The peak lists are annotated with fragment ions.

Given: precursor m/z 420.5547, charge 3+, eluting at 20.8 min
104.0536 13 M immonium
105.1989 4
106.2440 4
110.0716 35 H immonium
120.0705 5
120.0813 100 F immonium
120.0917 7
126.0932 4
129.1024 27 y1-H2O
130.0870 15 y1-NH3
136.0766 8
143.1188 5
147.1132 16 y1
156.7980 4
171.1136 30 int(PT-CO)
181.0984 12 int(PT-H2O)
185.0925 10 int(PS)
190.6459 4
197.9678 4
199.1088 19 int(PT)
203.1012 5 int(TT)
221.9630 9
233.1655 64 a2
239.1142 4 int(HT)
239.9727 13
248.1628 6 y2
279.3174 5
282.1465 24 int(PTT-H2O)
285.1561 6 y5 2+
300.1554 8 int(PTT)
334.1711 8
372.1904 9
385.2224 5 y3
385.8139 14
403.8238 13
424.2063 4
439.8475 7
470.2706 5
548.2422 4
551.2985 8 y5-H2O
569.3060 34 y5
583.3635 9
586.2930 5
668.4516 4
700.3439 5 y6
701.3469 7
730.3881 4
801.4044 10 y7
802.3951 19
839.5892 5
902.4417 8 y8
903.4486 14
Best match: FIPTTMPSHTK
Est. probability: 99%
Mods: none | Mass error: +3.4 ppm | Intensity explained: 69% | Backbone bonds with an ion: 7 of 10 | Protein: Mitochondrial inner membrane i-AAA protease supercomplex subunit MGR1 (MGR1, P25573) | Residues: 384-394 | Protein's organism: Saccharomyces cerevisiae | Precursor neutral mass: 1258.642 Da | Order not fixed by the main ion series: F1-P3, P7-S8

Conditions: Biological source: Saccharomyces cerevisiae. Sample conditions: material: mitochondria; genotype: fmp40 deletion; method: Orbitrap Exploris 480, DDA positive mode. Peptides were generated by digestion with trypsin. The fragments were produced by HCD.